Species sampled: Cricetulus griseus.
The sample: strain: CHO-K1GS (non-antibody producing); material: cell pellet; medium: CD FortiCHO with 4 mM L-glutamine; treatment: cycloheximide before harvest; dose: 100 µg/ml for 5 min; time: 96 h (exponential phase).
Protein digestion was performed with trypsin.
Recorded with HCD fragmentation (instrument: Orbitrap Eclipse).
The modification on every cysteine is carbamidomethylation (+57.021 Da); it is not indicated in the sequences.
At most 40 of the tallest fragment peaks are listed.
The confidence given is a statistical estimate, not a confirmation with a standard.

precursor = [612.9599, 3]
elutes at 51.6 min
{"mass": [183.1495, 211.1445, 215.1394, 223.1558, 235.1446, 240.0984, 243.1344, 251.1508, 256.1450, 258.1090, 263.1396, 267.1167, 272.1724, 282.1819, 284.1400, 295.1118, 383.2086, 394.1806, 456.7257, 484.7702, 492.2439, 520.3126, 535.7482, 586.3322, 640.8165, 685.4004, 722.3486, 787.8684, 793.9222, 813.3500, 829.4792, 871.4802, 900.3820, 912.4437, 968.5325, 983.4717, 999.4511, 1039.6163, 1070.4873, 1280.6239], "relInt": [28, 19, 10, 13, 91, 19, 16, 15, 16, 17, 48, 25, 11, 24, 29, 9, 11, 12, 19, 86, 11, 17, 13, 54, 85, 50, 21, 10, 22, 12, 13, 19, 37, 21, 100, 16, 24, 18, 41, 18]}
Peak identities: 813.3500 (y7+), 900.3820 (y8+), 999.4511 (y9+), 1070.4873 (y10+), 535.7482 (y10++), 1280.6239 (y12+), 640.8165 (y12++), 722.3486 (y13++), 787.8684 (y14++), 263.1396 (b2+), 394.1806 (b3+), 235.1446 (a2+), 282.1819 (int(PIA))
Interpretation: YVMYPIAVSGDHENNK
Estimated probability: 90%
Other possibilities: none close
Mods: none; Error: +3.6 ppm; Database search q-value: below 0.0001
Probable second peptide in the scan: EQPWVSVQPR (2+, m/z 613.32): 258.1090 (b2+), 272.1724 (y2+), 586.3322 (y5+), 685.4004 (y6+), 871.4802 (y7+), 968.5325 (y8+)